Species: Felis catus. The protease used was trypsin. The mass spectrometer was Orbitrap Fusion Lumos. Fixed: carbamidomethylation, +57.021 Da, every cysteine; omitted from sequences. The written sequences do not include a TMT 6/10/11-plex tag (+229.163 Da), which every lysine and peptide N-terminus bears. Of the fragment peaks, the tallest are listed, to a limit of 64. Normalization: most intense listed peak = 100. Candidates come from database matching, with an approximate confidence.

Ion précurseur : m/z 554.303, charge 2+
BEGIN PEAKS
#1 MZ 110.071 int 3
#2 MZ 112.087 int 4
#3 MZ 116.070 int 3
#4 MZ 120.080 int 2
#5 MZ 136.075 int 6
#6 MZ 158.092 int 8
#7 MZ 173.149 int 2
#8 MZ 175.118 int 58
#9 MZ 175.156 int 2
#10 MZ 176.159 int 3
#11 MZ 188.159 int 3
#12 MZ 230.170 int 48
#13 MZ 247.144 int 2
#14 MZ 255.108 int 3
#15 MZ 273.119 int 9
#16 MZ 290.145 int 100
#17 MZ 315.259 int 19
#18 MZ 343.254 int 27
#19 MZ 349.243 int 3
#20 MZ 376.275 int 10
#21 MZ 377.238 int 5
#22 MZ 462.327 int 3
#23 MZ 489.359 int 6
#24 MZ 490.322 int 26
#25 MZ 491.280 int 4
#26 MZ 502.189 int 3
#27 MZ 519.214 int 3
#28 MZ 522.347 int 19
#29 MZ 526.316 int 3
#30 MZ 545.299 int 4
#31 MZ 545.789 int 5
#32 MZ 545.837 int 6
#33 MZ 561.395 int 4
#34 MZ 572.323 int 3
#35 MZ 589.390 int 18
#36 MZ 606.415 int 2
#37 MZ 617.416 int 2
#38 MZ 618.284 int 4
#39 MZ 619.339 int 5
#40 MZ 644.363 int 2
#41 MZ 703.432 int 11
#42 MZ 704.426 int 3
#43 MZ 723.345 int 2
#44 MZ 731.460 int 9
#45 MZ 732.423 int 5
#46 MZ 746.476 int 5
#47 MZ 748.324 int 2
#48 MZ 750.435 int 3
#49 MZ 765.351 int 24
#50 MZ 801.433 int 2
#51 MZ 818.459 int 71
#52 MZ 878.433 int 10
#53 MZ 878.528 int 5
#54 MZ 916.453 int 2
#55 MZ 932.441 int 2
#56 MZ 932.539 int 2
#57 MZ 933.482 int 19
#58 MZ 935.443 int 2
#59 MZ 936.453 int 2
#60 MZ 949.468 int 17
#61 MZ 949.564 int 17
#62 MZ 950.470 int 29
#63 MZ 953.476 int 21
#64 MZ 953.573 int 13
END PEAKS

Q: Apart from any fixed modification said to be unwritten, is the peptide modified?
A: No.

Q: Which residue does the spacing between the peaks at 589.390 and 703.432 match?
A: The observed gap, 114.042, agrees with the residue mass of asparagine (N), 114.043.

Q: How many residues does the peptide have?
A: 7 residues long.

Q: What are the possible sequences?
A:
1) IFVNDDR - firm

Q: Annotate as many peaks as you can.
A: 112.087 immonium R-NH3 | 120.080 immonium F | 158.092 y1-NH3 | 175.118 y1 | 230.170 whole tag | 247.144 internal FV | 273.119 y2-NH3 | 290.145 y2 | 315.259 a1 | 343.254 b1 | 462.327 a2 | 490.322 b2 | 502.189 y4-NH3 | 519.214 y4 | 545.299 p-H2O++ | 545.789 p-NH3++ | 561.395 a3 | 589.390 b3 | 618.284 y5 | 703.432 b4 | 748.324 y6-NH3 | 765.351 y6 | 801.433 b5-NH3 | 818.459 b5 | 916.453 b6-NH3 | 933.482 b6

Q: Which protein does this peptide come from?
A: Interleukin enhancer binding factor 3 (ILF3, A0ABI7Y749), residues 6 to 12.

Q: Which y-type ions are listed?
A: y1, y2, y4, y5 and y6.

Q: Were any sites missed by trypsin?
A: There are none.